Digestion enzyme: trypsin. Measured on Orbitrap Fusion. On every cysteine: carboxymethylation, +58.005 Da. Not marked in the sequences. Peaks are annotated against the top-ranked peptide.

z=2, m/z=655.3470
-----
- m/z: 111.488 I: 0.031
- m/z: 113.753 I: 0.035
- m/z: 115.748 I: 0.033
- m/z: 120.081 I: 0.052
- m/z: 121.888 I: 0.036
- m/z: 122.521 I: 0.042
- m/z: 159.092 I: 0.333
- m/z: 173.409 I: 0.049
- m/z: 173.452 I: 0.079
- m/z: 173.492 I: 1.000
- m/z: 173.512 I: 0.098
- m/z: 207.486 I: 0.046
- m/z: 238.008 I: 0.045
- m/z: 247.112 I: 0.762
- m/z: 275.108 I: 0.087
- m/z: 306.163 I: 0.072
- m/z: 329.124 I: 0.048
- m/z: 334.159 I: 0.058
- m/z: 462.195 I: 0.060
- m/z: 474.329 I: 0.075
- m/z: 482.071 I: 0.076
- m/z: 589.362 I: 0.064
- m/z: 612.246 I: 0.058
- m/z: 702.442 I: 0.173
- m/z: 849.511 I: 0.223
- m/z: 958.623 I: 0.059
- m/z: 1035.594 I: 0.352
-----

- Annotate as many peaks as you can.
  {"y4": 474.329, "y5 +D": 589.362, "y6 +L": 702.442, "y7 +F": 849.511, "y8 +W": 1035.594, "b2 +CI": 275.108, "a2": 247.112, "internal WF-CO": 306.163, "internal WF": 334.159, "immonium F": 120.081, "immonium W": 159.092}

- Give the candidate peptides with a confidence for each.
  CIWFLDTLIK (very strong)

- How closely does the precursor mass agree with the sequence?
  Theory gives m/z 655.3467; the error is then +0.5 ppm.

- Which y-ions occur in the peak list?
  y4, y5, y6, y7 and y8.